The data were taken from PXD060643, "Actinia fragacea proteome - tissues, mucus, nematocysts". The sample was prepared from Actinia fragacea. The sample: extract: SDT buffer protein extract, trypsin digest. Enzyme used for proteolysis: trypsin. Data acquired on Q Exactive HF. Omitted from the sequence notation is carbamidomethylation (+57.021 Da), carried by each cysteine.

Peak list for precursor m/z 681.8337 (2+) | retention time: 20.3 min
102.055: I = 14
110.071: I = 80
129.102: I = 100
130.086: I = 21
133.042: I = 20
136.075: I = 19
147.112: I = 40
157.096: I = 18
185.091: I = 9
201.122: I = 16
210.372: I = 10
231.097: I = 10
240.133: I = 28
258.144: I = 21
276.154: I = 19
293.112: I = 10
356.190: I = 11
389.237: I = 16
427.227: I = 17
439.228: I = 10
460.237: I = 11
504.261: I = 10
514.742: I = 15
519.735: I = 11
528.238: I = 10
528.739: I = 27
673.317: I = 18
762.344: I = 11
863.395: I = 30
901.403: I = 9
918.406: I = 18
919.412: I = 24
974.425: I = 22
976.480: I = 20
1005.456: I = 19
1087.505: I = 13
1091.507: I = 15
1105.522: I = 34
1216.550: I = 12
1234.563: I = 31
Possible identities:
#1 KEELTEEDLEK [99%]
PTMs: none
Calculated monoisotopic mass: 1361.6562 Da
Explained intensity: 55%
Specificity: one end was not made by the enzyme
Fragment matches:
y1	147.112
y2	276.154
y3	389.237
y4	504.261
y6	762.344
y7	863.395
y8	976.480
y9	1105.522
y10	1234.563
b2	258.144
b8	974.425
b9	1087.505
b10	1216.550
y1-H2O	129.102
y1-NH3	130.086
b2-H2O	240.133
precursor-NH3(2+)	673.317
int(TE)	231.097
immonium E	102.055